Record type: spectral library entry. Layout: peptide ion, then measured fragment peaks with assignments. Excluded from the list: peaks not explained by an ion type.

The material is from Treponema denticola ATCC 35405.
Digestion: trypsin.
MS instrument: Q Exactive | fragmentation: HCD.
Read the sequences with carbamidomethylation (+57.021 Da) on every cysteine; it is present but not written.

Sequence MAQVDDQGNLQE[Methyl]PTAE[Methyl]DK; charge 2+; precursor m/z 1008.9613
[129.102, 16] <y1-H2O>
[130.086, 8] <y1-NH3>
[147.113, 12] <y1>
[175.090, 16] <a2>
[199.108, 6] <int. PT>
[200.103, 12] <int. AQ>
[200.139, 10] <int. QV-CO>
[203.085, 18] <b2>
[228.134, 6] <int. QV>
[262.140, 17] <y2>
[270.143, 8] <int. PTA>
[299.170, 4] <int. AQV>
[330.128, 4] <int. VDD>
[331.144, 48] <b3>
[359.117, 5] <int. DDQ>
[385.212, 6] <int. LQE[Methyl]>
[387.188, 14] <y3-H2O>
[405.198, 12] <y3>
[430.210, 4] <b4>
[476.236, 22] <y4>
[528.230, 17] <int. PTAE[Methyl]D>
[577.284, 9] <y5>
[656.326, 12] <y6-H2O>
[674.336, 100] <y6>
[799.382, 10] <y7-H2O>
[817.395, 19] <y7>
[928.428, 13] <y8-NH3>
[945.455, 8] <y8>
[1058.540, 8] <y9>
[1229.606, 11] <y11>
[1340.630, 5] <y12-NH3>
Confidence in the match: probable

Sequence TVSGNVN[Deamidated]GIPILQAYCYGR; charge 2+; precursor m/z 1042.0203
[136.076, 4] <Imm-Y>
[145.061, 4] <int. SG>
[172.072, 4] <int. GN>
[173.129, 21] <a2>
[175.119, 7] <y1>
[183.149, 7] <int. IP-CO>
[186.124, 3] <int. NV-CO>
[201.124, 11] <b2>
[211.144, 7] <int. IP>
[214.119, 2] <int. NV>
[227.175, 3] <int. IL>
[232.141, 6] <y2>
[259.104, 17] <int. SGN>
[271.140, 3] <int. GNV>
[272.124, 3] <int. VN[Deamidated]G>
[286.140, 2] <int. N[Deamidated]GI>
[324.228, 4] <int. IPI>
[327.166, 5] <b4-H2O>
[358.172, 11] <int. VSGN>
[378.178, 3] <y3-NH3>
[395.204, 6] <y3>
[441.209, 8] <b5-H2O>
[442.193, 11] <b5-NH3>
[452.288, 5] <int. PILQ>
[459.220, 5] <b5>
[523.325, 4] <int. PILQA>
[538.204, 2] <y4-NH3>
[540.280, 5] <b6-H2O>
[541.263, 3] <b6-NH3>
[555.234, 9] <y4>
[558.287, 5] <b6>
[620.812, 2] <y10^2+>
[718.297, 8] <y5>
[789.335, 14] <y6>
[900.369, 3] <y7-NH3>
[917.394, 12] <y7>
[1030.478, 17] <y8>
[1143.565, 3] <y9>
[1223.590, 5] <y10-NH3>
[1240.615, 100] <y10>
[1353.699, 7] <y11>
[1410.721, 26] <y12>
[1508.724, 4] <y13-NH3>
[1525.747, 31] <y13>
[1624.817, 5] <y14>
Confidence in the match: confident

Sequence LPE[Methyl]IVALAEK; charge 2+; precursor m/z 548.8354
[129.103, 100] <y1-H2O>
[130.086, 68] <y1-NH3>
[147.113, 86] <y1>
[183.149, 40] <a2>
[211.144, 46] <b2>
[256.166, 13] <int. ALA>
[258.145, 45] <y2-H2O>
[276.155, 25] <y2>
[284.197, 42] <int. IVA>
[314.173, 9] <int. LAE>
[329.182, 13] <y3-H2O>
[336.192, 11] <b3-H2O>
[347.193, 53] <y3>
[354.203, 57] <b3>
[356.218, 11] <int. E[Methyl]IV>
[385.210, 11] <int. ALAE>
[427.256, 23] <int. E[Methyl]IVA>
[453.271, 19] <int. PE[Methyl]IV>
[460.277, 39] <y4>
[492.293, 19] <y9^2+>
[524.310, 23] <int. PE[Methyl]IVA>
[531.315, 52] <y5>
[630.383, 64] <y6>
[637.393, 10] <b6>
[743.467, 70] <y7>
[886.526, 46] <y8>
Confidence in the match: probable